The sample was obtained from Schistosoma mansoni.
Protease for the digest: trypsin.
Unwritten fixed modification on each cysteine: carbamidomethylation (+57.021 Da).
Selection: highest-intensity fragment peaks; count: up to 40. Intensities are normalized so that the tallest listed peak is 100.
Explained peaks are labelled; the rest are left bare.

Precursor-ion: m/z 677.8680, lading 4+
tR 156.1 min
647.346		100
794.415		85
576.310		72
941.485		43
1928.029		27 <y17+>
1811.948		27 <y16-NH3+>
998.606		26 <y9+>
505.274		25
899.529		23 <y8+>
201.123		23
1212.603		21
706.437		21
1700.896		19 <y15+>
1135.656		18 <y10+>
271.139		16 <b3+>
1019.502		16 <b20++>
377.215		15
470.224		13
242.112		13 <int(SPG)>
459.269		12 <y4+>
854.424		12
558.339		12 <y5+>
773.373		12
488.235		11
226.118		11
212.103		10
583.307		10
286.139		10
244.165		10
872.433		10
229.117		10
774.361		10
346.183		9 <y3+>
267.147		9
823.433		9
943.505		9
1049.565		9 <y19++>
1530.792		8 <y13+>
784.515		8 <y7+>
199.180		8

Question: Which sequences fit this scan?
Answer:
1. NGVSPGVGIVQAVEEHHVDLIVIGNR, secure